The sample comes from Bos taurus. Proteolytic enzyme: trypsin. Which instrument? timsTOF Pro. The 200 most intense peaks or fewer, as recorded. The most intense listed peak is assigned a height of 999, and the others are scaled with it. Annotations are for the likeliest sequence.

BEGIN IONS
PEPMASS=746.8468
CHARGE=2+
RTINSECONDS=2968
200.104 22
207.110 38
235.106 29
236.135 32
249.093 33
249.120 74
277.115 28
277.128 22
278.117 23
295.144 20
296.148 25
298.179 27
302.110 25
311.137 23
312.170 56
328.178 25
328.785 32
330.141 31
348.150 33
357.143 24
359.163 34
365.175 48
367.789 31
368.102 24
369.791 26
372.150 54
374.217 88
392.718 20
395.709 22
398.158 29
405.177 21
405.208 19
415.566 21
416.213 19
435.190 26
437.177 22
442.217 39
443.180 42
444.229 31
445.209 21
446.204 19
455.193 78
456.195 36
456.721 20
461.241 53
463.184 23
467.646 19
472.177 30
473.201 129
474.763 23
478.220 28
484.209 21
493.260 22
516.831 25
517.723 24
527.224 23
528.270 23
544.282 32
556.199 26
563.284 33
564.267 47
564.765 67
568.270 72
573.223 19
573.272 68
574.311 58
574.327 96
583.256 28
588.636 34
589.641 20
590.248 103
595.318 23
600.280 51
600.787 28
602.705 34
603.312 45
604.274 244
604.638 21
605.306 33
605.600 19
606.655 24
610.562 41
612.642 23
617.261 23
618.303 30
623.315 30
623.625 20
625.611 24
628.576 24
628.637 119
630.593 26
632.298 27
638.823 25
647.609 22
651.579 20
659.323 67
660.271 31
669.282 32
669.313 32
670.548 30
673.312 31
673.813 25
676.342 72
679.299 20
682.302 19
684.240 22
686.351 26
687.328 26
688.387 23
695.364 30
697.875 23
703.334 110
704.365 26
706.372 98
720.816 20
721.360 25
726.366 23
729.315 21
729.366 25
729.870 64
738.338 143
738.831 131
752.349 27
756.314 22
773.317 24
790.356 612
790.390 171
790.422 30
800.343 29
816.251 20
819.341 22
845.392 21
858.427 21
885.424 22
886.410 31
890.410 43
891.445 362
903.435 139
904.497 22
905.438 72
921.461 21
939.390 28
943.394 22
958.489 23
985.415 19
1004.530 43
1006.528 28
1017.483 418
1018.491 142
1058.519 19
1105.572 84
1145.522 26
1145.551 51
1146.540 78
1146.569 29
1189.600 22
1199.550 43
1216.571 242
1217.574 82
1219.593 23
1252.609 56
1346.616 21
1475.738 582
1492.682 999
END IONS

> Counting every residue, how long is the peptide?
Residue count: 11.

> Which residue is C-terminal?
Residue: arginine (R).

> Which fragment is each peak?
mz,ion
312.17,y2
604.27,y4
790.36,y5
903.44,y6
1017.48,y7
1145.55,y8
573.27,y8²⁺
1216.57,y9
673.31,y10²⁺
277.12,b2
348.15,b3
590.25,b5
703.33,b6
295.14,y2-NH3
773.32,y5-NH3
885.42,y6-H2O
886.41,y6-NH3
564.27,y8-H2O²⁺
564.77,y8-NH3²⁺
1199.55,y9-NH3
600.28,y9-NH3²⁺
330.14,b3-H2O
573.22,b5-NH3
249.12,a2
738.34,precursor-NH3²⁺
1492.68,precursor
443.18,int(EAQN)
600.79,y9-NH3²⁺+i
673.81,y10²⁺+i
1018.49,y7+i
1217.57,y9+i

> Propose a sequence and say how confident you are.
#1 FEAQNIWYEHR, 0.99

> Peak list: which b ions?
b2, b3, b5 and b6.

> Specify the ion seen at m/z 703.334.
The ion b6 accounts for m/z 703.334: the first 6 residues (FEAQNI), charge 1+.